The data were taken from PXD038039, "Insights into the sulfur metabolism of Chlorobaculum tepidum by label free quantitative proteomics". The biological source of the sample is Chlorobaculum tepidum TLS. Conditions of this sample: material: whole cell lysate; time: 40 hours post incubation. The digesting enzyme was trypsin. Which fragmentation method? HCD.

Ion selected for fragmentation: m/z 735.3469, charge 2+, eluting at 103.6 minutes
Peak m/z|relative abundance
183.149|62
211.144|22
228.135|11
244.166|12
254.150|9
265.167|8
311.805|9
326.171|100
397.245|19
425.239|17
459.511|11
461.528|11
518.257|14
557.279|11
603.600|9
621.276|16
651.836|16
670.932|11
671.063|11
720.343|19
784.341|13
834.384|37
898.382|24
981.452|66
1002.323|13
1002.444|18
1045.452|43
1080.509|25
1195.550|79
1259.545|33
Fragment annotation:
- 183.149: a2
- 211.144: b2
- 326.171: b3
- 397.245: a4
- 425.239: b4
- 557.279: y5-CH4SO
- 621.276: y5
- 720.343: y6-CH4SO
- 784.341: y6
- 834.384: y7-CH4SO
- 898.382: y7
- 981.452: y8-CH4SO
- 1045.452: y8
- 1195.550: y10-CH4SO
- 1259.545: y10
Peptide matches:
- PIDVFNYGNM(+15.99)QR - 99%
Mods: oxidation on M10 | Elemental formula: C64H96N18O20S | Theoretical neutral mass: 1468.6769 Da | Mass error: +1.6 ppm | Intensity explained: 75% | Protein match: NAD-dependent epimerase/dehydratase family protein (CT0230, Q8KFU2) | Species: Chlorobaculum tepidum | Observed mass: 1468.679 Da | Stretches of unproven order: P1-I2, G8-R12